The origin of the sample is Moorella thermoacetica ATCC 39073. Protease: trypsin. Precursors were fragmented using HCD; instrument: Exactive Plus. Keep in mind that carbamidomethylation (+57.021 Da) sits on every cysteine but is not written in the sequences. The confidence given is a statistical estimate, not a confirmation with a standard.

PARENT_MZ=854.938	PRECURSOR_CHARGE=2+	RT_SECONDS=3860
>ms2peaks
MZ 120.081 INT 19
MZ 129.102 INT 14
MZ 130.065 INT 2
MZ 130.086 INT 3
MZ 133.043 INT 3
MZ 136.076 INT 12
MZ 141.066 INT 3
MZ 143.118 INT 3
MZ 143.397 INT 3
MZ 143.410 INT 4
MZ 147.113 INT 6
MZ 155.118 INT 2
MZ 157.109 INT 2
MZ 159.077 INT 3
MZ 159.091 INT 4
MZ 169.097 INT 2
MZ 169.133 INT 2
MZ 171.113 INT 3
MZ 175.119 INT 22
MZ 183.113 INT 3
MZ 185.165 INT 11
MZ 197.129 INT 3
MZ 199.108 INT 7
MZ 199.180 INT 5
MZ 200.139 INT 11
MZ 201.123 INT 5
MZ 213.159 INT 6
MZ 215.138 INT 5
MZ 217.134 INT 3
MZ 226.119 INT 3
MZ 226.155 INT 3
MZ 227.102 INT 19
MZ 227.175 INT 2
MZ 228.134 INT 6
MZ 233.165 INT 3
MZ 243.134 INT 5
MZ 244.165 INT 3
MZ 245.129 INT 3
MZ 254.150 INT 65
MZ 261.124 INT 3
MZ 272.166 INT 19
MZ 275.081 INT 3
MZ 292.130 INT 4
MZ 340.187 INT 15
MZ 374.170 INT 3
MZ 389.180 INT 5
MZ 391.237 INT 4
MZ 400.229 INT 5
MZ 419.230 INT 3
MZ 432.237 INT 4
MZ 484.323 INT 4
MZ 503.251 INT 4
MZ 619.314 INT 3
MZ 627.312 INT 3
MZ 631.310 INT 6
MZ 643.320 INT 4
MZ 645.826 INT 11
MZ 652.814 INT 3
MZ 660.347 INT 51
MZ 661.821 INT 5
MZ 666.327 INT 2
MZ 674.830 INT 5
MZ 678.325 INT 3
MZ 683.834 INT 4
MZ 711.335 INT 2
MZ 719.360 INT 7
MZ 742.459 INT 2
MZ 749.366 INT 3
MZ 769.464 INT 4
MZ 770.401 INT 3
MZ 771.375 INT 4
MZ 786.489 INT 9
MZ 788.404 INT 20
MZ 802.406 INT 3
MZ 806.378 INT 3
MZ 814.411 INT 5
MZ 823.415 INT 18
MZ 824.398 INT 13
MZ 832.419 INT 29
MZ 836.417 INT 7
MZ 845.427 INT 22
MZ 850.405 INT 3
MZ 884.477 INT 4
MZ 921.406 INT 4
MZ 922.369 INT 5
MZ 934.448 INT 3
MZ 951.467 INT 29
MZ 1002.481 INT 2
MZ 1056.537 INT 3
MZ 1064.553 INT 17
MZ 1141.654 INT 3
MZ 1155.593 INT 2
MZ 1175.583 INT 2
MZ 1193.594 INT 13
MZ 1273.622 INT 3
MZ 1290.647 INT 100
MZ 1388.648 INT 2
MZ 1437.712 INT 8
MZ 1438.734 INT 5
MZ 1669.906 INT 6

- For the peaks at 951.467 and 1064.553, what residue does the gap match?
  Measured gap 113.086 versus residue mass 113.084: a match to leucine or isoleucine (L/I).

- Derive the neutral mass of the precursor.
  A neutral mass of 1707.861 Da follows from (m/z − 1.00728) × 2.

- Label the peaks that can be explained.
  175.119 -> y(1) +R, 400.229 -> y(3) +QP, 660.347 -> y(5) +PY, 788.404 -> y(6) +Q, 951.467 -> y(7) +Y, 1064.553 -> y(8) +L, 1193.594 -> y(9) +E, 1290.647 -> y(10) +P, 645.826 -> y(10)++, 719.360 -> y(11)++ +F, 159.077 -> b(2) +GT, 419.230 -> b(4) +IF, 1437.712 -> b(12), 157.109 -> y(1)-H2O, 643.320 -> y(5)-NH3, 771.375 -> y(6)-NH3, 934.448 -> y(7)-NH3, 1175.583 -> y(9)-H2O, 1273.622 -> y(10)-NH3, 141.066 -> b(2)-H2O, 254.150 -> b(3)-H2O, 627.312 -> b(6)-H2O, 244.165 -> a(3), 391.237 -> a(4), 197.129 -> int(TI-H2O), 199.108 -> int(PE-CO), 215.138 -> int(TI), 217.134 -> int(FP-CO), 226.119 -> int(QP), 227.102 -> int(PE), 243.134 -> int(EL), 245.129 -> int(FP), 261.124 -> int(PY), 292.130 -> int(YQ), 340.187 -> int(PEL), 374.170 -> int(FPE), 389.180 -> int(YQP), 503.251 -> int(PELY), 631.310 -> int(PELYQ), 120.081 -> Imm-F, 136.076 -> Imm-Y

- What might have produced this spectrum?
  GTIFPELYQPYQPR [99%]

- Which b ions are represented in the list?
  b2, b4 and b12.

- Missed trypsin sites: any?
  No, none.

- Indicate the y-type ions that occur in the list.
  y1, y3, y5, y6, y7, y8, y9, y10 and y11.

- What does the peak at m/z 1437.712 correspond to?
  The ion observed at m/z 1437.712 is b(12). It represents the first 12 residues (GTIFPELYQPYQ), charge 1+.